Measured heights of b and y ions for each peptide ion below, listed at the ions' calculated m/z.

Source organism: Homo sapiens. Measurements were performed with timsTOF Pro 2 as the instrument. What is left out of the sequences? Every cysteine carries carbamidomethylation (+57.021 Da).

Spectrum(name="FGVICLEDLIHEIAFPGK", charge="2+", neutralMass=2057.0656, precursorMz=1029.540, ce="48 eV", mz=np.array([301.187,304.166,417.250,448.255,519.293,577.280,632.377,690.364,761.419,819.407,898.478,934.434,1011.562,1047.518,1124.646,1160.602,1239.673,1297.661,1368.716,1426.703,1481.800,1539.788,1610.825,1641.831]), intensity=np.array([67,89,39,100,57,33,17,51,41,57,45,9,34,34,18,43,33,10,35,37,8,28,28,18]), assignment=["y3","b3","b4","y4","y5","b5","y6","b6","y7","b7","y8","b8","y9","b9","y10","b10","y11","b11","y12","b12","y13","b13","b14","y14"])

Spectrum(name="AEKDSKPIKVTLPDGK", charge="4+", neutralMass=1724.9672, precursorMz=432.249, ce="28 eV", mz=np.array([319.161,416.214,435.240,729.414,857.509,997.568]), intensity=np.array([86,23,80,100,25,30]), assignment=["y3","y4","b8 2+","y7","y8","b9"])

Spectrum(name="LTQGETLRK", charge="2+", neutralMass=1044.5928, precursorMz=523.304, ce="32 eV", mz=np.array([215.139,303.214,343.198,416.298,517.346,646.388,703.410,831.468,932.516]), intensity=np.array([35,36,15,17,67,53,99,100,35]), assignment=["b2","y2","b3","y3","y4","y5","y6","y7","y8"])

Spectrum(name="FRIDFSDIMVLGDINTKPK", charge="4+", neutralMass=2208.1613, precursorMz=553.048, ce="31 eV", mz=np.array([372.261,408.235,417.261,436.745,493.287,532.288,587.351,679.356,766.388,815.462,872.484,881.415,994.499,1084.636]), intensity=np.array([19,28,46,41,44,62,100,41,10,8,29,30,11,8]), assignment=["y3","y7 2+","b3","y8 2+","y9 2+","b4","y5","b5","b6","y7","y8","b7","b8","y10"])

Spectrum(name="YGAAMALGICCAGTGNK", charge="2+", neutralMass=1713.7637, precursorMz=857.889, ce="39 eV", mz=np.array([221.092,292.129,318.177,363.166,419.225,476.246,494.207,547.283,565.244,678.328,707.314,735.349,848.433,867.345,980.429,1008.464,1037.450,1150.534,1168.495,1221.571,1296.553,1352.612,1423.649]), intensity=np.array([60,100,28,100,100,57,61,57,72,43,73,49,30,31,45,44,67,97,22,58,47,40,11]), assignment=["b2","b3","y3","b4","y4","y5","b5","y6","b6","b7","y7","b8","b9","y8","y9","b10","y10","y11","b11","y12","b13","y13","y14"])

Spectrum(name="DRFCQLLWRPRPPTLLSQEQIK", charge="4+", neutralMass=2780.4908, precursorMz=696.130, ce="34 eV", mz=np.array([260.197,354.150,579.234,627.359,707.293,732.389,764.901,820.377,1059.604,1133.107,1253.710]), intensity=np.array([73,100,71,70,80,14,39,60,51,50,17]), assignment=["y2","b5 2+","b4","y11 2+","b5","y6","b11 2+","b6","y9","b18 2+","y11"])

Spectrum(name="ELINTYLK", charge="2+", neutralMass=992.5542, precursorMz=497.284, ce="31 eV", mz=np.array([260.197,423.260,524.308,638.351,751.435]), intensity=np.array([47,100,50,73,11]), assignment=["y2","y3","y4","y5","y6"])

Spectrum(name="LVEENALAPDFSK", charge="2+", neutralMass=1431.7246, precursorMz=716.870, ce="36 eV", mz=np.array([213.160,342.202,381.213,471.245,496.240,585.288,593.293,656.325,664.330,769.409,777.414,840.446,848.451,962.494,1052.526,1091.537,1220.579,1319.648]), intensity=np.array([31,27,33,4,18,14,100,15,51,4,45,5,21,14,4,20,30,4]), assignment=["b2","b3","y3","b4","y4","b5","y5","b6","y6","b7","y7","b8","y8","y9","b10","y10","y11","y12"])

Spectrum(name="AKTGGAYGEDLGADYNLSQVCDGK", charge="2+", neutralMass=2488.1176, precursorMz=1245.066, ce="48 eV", mz=np.array([479.192,793.351,906.435,1183.541,1298.568,1539.711]), intensity=np.array([73,100,79,33,70,76]), assignment=["y4","y7","y8","y10","y11","y14"])

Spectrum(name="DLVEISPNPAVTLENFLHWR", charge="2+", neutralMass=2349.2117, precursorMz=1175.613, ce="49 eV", mz=np.array([361.198,457.229,498.257,570.313,611.341,657.345,758.410,868.441,872.453,1036.531,1114.579,1135.599,1215.627,1314.695,1478.774,1482.785,1693.881]), intensity=np.array([65,67,29,64,65,31,14,65,81,43,38,38,36,40,36,43,100]), assignment=["y2","b4","y3","b5","y4","b6","y5","b8","y6","b10","y8","b11","y9","y10","b14","y12","y14"])

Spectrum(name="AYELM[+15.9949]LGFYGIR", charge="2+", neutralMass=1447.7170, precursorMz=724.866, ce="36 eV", mz=np.array([235.108,345.224,364.150,477.234,655.356,712.378,825.462,972.497,1085.581,1214.624]), intensity=np.array([51,100,30,56,27,25,25,43,31,20]), assignment=["b2","y3","b3","b4","y5","y6","y7","y8","y9","y10"])

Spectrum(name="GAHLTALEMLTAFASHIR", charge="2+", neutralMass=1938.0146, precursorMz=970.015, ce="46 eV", mz=np.array([266.125,288.203,379.209,480.257,512.294,551.294,583.331,664.378,730.399,793.420,801.437,902.484,924.461,1015.568,1037.545,1138.593,1146.609,1275.651,1388.735,1459.773,1514.767,1560.820,1673.904]), intensity=np.array([34,17,20,21,20,100,8,62,41,92,48,17,16,36,20,19,22,32,21,17,20,20,8]), assignment=["b3","y2","b4","b5","y4","b6","y5","b7","y6","b8","y7","y8","b9","y9","b10","b11","y10","y11","y12","y13","b15","y14","y15"])